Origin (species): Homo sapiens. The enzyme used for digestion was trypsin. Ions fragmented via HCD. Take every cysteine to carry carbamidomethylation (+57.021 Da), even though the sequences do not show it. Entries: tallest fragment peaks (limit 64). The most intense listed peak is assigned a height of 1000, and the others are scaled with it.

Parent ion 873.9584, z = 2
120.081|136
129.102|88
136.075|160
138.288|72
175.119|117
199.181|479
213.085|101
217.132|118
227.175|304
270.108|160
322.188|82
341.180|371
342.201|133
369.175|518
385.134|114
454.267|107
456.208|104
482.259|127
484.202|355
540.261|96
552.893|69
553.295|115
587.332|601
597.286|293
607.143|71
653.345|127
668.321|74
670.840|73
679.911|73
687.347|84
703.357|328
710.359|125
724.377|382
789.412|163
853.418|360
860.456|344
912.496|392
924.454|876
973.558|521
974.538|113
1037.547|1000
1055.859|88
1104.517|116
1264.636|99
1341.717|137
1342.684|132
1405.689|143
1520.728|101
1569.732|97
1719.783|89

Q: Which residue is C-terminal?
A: It is arginine (R).

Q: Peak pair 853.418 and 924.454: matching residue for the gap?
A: The spacing of 71.036 matches alanine (A), whose residue mass is 71.037.

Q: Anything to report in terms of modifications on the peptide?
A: Yes. On the peptide: oxidation on M14.

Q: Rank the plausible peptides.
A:
1. ILDPDGVLAEALAM(+15.99)FR: firm, 99%

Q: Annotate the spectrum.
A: 1037.55 y9, 924.45 y8, 369.18 internal PDGV, 199.18 a2, 724.38 y6, 853.42 y7, 860.46 y8-CH4SO, 703.36 y13^2, 227.18 b2, 270.11 internal PDG, 1405.69 y13, 1341.72 y13-CH4SO, 120.08 Imm-F, 342.20 b3, 653.35 y5, 482.26 internal PDGVL, 710.36 b7, 175.12 y1, 553.30 internal PDGVLA, 385.13 internal DPDG, 213.09 internal DP, 1520.73 y14, 540.26 y4, 322.19 y2

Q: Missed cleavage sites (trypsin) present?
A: No.